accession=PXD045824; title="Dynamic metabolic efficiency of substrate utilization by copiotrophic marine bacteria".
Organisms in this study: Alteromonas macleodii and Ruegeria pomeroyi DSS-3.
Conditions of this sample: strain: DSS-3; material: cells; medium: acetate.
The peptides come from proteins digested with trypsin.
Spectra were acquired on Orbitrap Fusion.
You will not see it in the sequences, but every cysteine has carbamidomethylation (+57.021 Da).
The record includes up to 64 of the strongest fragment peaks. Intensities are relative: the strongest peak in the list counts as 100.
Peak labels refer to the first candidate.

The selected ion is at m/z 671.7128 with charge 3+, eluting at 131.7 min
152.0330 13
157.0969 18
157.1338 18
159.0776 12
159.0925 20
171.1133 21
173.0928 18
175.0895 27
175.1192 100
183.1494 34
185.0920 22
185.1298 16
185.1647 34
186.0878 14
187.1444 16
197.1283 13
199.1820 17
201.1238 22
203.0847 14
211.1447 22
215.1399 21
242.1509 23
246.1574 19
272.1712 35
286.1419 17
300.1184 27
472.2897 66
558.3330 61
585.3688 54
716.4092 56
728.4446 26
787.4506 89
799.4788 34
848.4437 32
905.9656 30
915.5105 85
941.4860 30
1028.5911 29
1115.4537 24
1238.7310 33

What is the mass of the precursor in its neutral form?
It comes to 2012.117 Da, via (m/z − 1.00728) × 3.

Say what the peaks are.
y1 +R = 175.1192; y2 +P = 272.1712; y4 +TV = 472.2897; y5 +L = 585.3688; y6 +M = 716.4092; y7 +A = 787.4506; y8 +Q = 915.5105; y9 +I = 1028.5911; y11 +PI = 1238.7310; b2 +PS = 185.0920; b3 +D = 300.1184; a2 = 157.0969; int AM-28 = 175.0895; int PI-28 = 183.1494; int LT-28 = 187.1444; int VP = 197.1283; int VT = 201.1238; int AM = 203.0847; int PI = 211.1447; int LT = 215.1399; int IQ = 242.1509

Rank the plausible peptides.
PSDVTKFPIIQAMLTVPR, 99%